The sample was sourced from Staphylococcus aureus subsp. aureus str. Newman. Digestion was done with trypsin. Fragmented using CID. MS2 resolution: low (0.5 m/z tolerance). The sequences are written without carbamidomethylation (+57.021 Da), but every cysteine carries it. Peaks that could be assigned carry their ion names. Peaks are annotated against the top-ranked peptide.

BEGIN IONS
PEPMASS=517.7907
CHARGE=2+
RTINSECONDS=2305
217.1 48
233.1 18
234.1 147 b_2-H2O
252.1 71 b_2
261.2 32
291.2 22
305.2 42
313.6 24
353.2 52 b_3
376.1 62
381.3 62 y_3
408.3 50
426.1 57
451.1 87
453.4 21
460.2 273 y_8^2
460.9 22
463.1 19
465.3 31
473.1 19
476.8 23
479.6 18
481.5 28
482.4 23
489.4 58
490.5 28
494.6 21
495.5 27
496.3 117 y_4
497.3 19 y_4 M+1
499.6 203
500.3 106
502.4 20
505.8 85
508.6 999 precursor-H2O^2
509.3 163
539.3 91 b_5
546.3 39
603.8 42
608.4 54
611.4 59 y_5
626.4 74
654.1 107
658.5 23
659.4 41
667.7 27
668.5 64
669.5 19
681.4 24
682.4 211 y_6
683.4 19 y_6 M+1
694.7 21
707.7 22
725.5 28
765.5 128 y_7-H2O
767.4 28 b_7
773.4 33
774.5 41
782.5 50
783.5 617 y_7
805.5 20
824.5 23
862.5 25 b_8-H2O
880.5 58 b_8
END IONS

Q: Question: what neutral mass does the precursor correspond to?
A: 1033.567 Da, which is the difference m/z − 1.00728 multiplied by 2.

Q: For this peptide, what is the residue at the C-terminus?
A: Residue: lysine (K).

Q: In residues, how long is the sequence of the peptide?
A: The peptide is 9 residues long.

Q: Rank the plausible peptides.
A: DK[+8.0142]TADDIIK[+8.0142] (very strong, 99%)